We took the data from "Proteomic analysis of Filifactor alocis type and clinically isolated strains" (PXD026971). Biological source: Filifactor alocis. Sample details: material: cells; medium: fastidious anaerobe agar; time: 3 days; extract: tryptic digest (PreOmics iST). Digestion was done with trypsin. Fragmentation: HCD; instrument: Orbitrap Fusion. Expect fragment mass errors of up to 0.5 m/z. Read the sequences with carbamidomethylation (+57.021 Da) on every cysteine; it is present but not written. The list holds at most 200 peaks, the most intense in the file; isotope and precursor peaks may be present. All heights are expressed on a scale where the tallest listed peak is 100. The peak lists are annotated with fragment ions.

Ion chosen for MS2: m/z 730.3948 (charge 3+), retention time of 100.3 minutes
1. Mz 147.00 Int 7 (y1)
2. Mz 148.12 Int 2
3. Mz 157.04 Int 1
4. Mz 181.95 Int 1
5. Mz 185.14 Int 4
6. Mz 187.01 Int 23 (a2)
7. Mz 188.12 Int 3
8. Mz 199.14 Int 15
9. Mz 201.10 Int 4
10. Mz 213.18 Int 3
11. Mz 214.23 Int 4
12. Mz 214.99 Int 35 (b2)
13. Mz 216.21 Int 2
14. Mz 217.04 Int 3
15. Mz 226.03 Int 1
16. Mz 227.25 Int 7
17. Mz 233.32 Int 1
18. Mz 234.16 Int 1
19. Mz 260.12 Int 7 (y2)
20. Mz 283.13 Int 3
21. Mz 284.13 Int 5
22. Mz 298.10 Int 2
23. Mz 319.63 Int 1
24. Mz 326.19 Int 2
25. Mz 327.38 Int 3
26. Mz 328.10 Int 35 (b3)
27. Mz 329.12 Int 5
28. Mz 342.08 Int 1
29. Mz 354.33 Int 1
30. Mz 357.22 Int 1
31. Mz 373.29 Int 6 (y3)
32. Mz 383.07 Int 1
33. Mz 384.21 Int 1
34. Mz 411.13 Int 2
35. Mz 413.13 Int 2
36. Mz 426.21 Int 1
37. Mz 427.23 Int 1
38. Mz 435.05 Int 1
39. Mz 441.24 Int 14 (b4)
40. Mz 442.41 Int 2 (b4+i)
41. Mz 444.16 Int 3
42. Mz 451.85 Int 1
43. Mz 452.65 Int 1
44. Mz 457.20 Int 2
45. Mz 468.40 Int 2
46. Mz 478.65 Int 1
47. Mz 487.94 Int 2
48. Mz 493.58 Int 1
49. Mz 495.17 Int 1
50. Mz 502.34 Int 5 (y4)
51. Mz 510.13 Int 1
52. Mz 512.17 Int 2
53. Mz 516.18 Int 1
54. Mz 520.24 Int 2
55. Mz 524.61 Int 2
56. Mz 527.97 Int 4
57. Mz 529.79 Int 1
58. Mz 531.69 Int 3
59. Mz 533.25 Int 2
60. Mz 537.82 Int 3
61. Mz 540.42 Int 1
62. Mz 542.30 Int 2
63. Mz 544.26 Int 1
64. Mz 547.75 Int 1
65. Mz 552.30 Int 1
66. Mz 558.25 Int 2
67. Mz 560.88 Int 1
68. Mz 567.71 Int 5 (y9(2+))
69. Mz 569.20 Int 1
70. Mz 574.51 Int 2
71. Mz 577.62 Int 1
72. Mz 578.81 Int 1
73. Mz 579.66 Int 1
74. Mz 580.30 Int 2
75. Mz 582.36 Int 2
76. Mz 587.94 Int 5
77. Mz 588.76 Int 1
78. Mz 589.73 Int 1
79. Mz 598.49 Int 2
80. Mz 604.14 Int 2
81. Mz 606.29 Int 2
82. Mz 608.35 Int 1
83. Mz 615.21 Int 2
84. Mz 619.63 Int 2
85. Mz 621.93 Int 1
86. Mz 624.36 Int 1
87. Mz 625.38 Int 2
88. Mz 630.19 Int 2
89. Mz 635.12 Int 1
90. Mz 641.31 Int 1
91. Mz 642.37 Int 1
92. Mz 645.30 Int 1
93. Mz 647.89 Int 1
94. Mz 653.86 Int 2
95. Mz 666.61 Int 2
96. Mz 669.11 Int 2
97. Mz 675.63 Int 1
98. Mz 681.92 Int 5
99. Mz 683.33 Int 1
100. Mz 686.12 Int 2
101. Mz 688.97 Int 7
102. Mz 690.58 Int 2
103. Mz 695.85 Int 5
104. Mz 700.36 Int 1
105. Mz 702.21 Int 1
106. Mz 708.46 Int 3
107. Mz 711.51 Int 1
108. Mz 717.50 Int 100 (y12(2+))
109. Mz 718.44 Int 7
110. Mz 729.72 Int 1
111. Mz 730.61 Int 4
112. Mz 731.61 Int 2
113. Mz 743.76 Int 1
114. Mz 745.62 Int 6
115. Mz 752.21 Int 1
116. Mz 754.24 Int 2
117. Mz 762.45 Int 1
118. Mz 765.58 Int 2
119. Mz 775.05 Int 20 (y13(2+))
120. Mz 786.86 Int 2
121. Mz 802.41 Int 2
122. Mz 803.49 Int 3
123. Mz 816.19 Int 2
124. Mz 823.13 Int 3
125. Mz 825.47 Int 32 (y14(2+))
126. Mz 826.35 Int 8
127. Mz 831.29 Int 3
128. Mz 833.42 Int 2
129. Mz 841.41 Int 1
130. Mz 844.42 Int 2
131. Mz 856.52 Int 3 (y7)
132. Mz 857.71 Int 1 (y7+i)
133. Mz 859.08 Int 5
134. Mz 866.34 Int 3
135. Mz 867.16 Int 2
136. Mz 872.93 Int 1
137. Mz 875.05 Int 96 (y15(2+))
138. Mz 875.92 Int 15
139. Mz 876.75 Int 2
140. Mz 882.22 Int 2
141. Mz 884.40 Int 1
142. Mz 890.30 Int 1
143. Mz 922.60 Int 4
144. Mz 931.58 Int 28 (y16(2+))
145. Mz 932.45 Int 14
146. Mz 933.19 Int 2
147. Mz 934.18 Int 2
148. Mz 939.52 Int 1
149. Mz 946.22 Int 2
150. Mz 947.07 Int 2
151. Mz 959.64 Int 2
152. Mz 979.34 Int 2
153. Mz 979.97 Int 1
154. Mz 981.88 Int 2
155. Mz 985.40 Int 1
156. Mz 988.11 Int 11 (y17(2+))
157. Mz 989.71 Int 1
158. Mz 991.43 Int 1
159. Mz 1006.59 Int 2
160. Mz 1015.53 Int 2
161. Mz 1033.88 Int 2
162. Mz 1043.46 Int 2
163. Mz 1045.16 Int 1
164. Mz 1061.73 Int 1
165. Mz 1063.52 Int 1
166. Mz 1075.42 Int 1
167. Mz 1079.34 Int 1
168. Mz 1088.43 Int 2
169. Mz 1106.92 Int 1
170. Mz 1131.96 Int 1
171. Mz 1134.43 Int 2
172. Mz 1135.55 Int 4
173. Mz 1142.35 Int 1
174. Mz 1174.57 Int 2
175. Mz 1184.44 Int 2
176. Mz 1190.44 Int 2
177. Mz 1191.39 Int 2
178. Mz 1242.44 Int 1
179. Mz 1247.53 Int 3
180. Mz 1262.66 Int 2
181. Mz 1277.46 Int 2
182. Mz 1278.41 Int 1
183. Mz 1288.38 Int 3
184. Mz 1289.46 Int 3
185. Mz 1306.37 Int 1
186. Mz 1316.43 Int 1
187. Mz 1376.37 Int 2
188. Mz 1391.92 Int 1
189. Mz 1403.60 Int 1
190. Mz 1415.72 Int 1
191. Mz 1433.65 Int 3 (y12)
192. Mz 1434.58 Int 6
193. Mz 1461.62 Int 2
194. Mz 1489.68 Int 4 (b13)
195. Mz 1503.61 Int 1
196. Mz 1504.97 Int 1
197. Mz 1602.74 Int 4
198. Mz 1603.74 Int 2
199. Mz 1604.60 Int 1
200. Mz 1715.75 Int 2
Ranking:
1. DVLIVTDPSDYDRVVELLK (confidence 0.99)
Modified residues: none | Elemental formula: C98H161N23O33 | Calculated monoisotopic mass: 2188.1627 Da | Precursor error: -0.1 ppm | Intensity explained: 52% | Backbone bonds with an ion: 13 of 18 | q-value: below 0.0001 | From protein: Bifunctional purine biosynthesis protein PurH (purH, D6GSD7) | Location: 138-156 | Taxon: Filifactor alocis | Precursor neutral mass: 2188.163 Da